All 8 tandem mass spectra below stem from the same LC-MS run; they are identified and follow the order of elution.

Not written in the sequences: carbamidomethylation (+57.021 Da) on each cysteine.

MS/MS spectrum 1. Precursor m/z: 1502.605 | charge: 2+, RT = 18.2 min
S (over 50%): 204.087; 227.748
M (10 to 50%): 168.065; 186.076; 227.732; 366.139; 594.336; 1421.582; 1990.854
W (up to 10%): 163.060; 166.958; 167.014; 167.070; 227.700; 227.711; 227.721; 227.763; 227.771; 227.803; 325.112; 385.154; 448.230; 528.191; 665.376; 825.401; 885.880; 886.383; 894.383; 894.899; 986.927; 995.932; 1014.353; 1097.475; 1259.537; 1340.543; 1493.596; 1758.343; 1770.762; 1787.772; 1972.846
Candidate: EICSGN[Glycan:HexNAc2Hex5]SSQCAPNVHK
Confidence: probable
Labelled peaks: ox HexNAc-2H2O (168.065), ox HexNAc-H2O (186.076), ox HexNAc (204.087), ox HexHexNAc (366.139), b(3)-H2O (385.154), int PNVH (448.230), ox Hex2HexNAc (528.191), y(5) (594.336), y(6) (665.376), y(7) (825.401), Y0 2+ (894.383), Y1 2+ (995.932), Y2 2+ (1097.475), Y4 2+ (1259.537), Y5 2+ (1340.543), Y0 (1787.772), Y1 (1990.854)

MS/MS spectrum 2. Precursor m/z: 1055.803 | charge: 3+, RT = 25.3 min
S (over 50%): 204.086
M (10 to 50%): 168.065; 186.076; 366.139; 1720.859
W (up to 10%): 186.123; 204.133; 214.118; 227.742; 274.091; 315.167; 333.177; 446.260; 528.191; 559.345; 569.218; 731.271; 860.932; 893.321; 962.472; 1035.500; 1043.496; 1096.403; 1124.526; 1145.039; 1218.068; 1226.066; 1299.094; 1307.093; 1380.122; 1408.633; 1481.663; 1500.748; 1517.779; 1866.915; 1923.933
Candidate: NVETNNSTVLIEGK + an N-glycan of composition HexNAc5Hex3Fuc1 (+1647.613 Da) (site open)
Confidence: probable
Labelled peaks: ox HexNAc-2H2O (168.065), ox HexNAc-H2O (186.076), a(2) (186.123), ox HexNAc (204.086), y(2) (204.133), b(2) (214.118), a(3) (315.167), y(3) (333.177), ox HexHexNAc (366.139), y(4) (446.260), ox Hex2HexNAc (528.191), y(5) (559.345), Y1 2+ (860.932), Y2 2+ (962.472), Y2+Fuc 2+ (1035.500), Y3 2+ (1043.496), Y4 2+ (1124.526), Y0 (1517.779), Y1 (1720.859), Y1+Fuc (1866.915), Y2 (1923.933)

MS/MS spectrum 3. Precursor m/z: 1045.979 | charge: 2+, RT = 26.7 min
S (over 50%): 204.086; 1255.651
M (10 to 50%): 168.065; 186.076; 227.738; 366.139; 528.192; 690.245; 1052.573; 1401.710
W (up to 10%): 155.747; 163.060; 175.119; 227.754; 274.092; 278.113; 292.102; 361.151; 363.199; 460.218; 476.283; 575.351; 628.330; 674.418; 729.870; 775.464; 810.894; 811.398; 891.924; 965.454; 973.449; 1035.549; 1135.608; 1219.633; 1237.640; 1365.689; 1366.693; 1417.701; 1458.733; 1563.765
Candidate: NYTVVLSTR with an N-glycan of about 1038 Da, composition not settled
Confidence: probable
Labelled peaks: ox HexNAc-2H2O (168.065), y(1) (175.119), ox HexNAc-H2O (186.076), ox HexNAc (204.086), b(2) (278.113), b(3)-H2O (361.151), y(3) (363.199), ox HexHexNAc (366.139), b(4)-H2O (460.218), y(4) (476.283), ox Hex2HexNAc (528.192), y(5) (575.351), Y1 2+ (628.330), y(6) (674.418), Y2 2+ (729.870), y(7) (775.464), Y3 2+ (810.894), Y3 2+ 13C (811.398), Y4 2+ (891.924), Y0 (1052.573), Y1 (1255.651), Y1+Fuc (1401.710), Y2 (1458.733)

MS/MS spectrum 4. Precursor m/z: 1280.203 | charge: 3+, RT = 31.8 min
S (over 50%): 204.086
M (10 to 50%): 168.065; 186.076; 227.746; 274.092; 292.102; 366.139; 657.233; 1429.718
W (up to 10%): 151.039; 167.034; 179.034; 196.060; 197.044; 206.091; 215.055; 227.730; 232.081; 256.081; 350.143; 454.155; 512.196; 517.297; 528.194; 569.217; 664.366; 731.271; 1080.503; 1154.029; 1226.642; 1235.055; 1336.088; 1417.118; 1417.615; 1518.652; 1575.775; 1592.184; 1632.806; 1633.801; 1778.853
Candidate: FINSTFLEQK plus an N-glycan near 2612 Da; its composition is open
Confidence: probable
Labelled peaks: ox HexNAc-2H2O (168.065), ox HexNAc-H2O (186.076), ox HexNAc (204.086), ox NeuAc-H2O (274.092), ox NeuAc (292.102), ox HexHexNAc (366.139), ox HexHexNAcFuc (512.196), y(4) (517.297), ox Hex2HexNAc (528.194), ox HexHexNAcNeuAc (657.233), y(5) (664.366), Y0 (1226.642), Y1 (1429.718), Y1+Fuc (1575.775), Y2 (1632.806), Y2 13C (1633.801), Y2+Fuc (1778.853)

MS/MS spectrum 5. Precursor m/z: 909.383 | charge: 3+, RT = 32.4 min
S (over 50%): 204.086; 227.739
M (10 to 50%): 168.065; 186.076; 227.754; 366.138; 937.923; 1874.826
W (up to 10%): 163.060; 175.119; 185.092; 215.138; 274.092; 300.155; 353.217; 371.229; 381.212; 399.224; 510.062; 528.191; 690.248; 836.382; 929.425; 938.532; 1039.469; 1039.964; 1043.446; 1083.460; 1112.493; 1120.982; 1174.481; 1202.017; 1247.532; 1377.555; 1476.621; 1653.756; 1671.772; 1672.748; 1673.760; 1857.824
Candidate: ELGVVMYNCSCLAR plus an N-glycan near 1054 Da; its composition is open
Confidence: probable
Labelled peaks: ox HexNAc-2H2O (168.065), y(1) (175.119), ox HexNAc-H2O (186.076), ox HexNAc (204.086), a(2) (215.138), b(3) (300.155), ox HexHexNAc (366.138), a(4) (371.229), b(4)-H2O (381.212), b(4) (399.224), ox Hex2HexNAc (528.191), Y0 2+ (836.382), Y1 2+ (937.923), Y2 2+ (1039.469), Y2 2+ 13C (1039.964), y(8) (1043.446), y(9) (1174.481), Y0 (1671.772)

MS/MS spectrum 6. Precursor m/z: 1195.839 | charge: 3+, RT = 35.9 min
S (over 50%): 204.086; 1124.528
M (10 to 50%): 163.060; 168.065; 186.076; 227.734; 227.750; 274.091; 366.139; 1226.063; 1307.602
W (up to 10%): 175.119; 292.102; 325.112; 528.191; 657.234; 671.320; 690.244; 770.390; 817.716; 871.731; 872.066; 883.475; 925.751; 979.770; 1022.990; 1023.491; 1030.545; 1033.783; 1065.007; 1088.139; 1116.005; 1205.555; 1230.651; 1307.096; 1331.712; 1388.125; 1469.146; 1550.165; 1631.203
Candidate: DGTYNYTSLFLVNSSAHR, glycosylated (about 1541 Da of glycan, composition uncertain)
Confidence: probable
Labelled peaks: ox HexNAc-2H2O (168.065), y(1) (175.119), ox HexNAc-H2O (186.076), ox HexNAc (204.086), ox HexHexNAc (366.139), ox Hex2HexNAc (528.191), y(6) (671.320), y(7) (770.390), Y2 3+ (817.716), Y3 3+ (871.731), Y3 3+ 13C (872.066), y(8) (883.475), Y4 3+ (925.751), Y5 3+ (979.770), Y0 2+ (1022.990), Y0 2+ 13C (1023.491), y(9) (1030.545), Y1 2+ (1124.528), Y2 2+ (1226.063), y(11) (1230.651), Y3 2+ (1307.096), Y3 2+ 13C (1307.602), y(12) (1331.712), Y4 2+ (1388.125), Y5 2+ (1469.146)

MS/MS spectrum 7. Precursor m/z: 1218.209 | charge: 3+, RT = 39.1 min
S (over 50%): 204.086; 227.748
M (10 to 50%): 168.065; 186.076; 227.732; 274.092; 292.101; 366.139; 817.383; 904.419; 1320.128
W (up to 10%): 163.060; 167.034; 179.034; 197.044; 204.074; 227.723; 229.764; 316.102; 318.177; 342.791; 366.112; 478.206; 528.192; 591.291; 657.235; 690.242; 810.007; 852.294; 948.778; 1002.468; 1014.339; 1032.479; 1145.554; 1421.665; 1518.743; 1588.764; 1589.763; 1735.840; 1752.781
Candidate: SLGEVNFTATAEALQSPELCGNK, glycosylated (about 1216 Da of glycan, composition uncertain)
Confidence: probable
Labelled peaks: ox HexNAc-2H2O (168.065), ox HexNAc-H2O (186.076), ox HexNAc (204.086), y(3) (318.177), ox HexHexNAc (366.139), y(4) (478.206), ox Hex2HexNAc (528.192), y(5) (591.291), y(7) (817.383), y(8) (904.419), y(9) (1032.479), y(10) (1145.554), Y1 2+ (1320.128), Y2 2+ (1421.665), y(15) (1588.764), y(15) 13C (1589.763)

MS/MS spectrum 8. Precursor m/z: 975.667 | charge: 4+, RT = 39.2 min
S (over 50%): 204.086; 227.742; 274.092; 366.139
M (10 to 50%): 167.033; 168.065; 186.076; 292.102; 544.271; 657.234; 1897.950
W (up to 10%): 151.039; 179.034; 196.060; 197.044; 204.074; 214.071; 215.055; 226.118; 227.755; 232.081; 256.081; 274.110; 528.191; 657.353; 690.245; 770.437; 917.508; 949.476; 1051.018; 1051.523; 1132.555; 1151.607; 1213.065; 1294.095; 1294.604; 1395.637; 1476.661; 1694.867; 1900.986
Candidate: YTGN[Glycan:HexNAc4Hex5NeuAc2]ASALFILPDQGK
Confidence: probable
Labelled peaks: ox HexNAc-2H2O (168.065), ox HexNAc-H2O (186.076), ox HexNAc (204.086), ox NeuAc-H2O (274.092), ox NeuAc (292.102), ox HexHexNAc (366.139), ox Hex2HexNAc (528.191), y(5) (544.271), ox HexHexNAcNeuAc (657.234), y(6) (657.353), y(7) (770.437), y(8) (917.508), Y1 2+ (949.476), Y2 2+ (1051.018), Y2 2+ 13C (1051.523), b(11) (1151.607), Y4 2+ (1213.065), Y5 2+ (1294.095), Y5 2+ 13C (1294.604), Y0 (1694.867), Y1 (1897.950)

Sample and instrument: The digest was prepared with trypsin. The technique used to fragment the peptides was HCD.